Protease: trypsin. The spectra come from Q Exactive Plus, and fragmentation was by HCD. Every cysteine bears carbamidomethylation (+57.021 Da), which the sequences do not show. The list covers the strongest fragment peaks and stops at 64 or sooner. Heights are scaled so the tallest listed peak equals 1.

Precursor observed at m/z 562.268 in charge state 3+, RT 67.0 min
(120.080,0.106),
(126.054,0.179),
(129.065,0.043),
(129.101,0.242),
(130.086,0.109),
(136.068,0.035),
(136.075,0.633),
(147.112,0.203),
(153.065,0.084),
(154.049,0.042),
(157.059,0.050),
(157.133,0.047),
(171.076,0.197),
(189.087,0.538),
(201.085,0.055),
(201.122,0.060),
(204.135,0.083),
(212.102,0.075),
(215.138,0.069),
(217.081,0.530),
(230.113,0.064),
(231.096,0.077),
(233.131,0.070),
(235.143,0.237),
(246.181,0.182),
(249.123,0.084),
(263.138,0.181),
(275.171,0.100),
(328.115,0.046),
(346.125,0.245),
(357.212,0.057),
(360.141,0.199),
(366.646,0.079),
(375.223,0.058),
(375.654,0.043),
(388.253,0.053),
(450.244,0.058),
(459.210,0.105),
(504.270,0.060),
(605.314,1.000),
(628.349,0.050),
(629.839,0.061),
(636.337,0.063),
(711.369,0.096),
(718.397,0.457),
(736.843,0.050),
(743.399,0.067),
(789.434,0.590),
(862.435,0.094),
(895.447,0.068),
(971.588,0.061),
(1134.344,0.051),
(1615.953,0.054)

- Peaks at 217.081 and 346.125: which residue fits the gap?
  The gap amounts to 129.044; the matching residue is glutamate (E) at residue mass 129.043.

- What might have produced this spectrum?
  SEEFSSTQAITEEVK - 99%

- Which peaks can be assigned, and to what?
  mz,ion
605.314,y5
789.434,y7
189.087,a2
217.081,b2
718.397,y6
346.125,b3
129.101,y1-H2O
147.112,y1
360.141,int TEE
246.181,y2
130.086,y1-NH3
120.080,Imm-F
459.210,int TEEV
231.096,int TE
212.102,int TQ-H2O
215.138,int IT
230.113,int TQ
504.270,y4
450.244,y8-H2O^2
375.223,y3
357.212,y3-H2O
328.115,b3-H2O